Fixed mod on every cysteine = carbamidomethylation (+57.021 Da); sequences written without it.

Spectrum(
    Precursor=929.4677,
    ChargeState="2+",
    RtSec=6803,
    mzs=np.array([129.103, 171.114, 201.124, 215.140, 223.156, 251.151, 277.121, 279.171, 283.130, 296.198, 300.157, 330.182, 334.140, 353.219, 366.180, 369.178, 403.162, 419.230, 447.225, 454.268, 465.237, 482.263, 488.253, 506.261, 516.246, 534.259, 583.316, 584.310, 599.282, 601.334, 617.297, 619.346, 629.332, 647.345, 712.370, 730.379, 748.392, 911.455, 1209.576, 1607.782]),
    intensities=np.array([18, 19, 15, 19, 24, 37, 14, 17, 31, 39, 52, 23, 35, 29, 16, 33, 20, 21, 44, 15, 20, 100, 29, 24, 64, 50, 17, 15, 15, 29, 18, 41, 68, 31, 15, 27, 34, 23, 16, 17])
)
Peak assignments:
748.392 y7
1209.576 y11
1607.782 y15
251.151 b2 +HL
366.180 b3 +D
599.282 b11²⁺
129.103 y1-H2O
730.379 y7-H2O
223.156 a2
First choice: HLDLAVNTMDSVLNGMK [strong]
Modifications: none; Precursor error: +4.5 ppm; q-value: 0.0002

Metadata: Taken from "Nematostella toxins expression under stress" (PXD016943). The sample analysed here came from Nematostella vectensis. Experimental condition: material: whole polyps (3 females pooled); strain: North Carolina population; treatment: control (20 °C, normal conditions). Enzyme: trypsin. Fragment spectra were generated by HCD and measured on Q Exactive.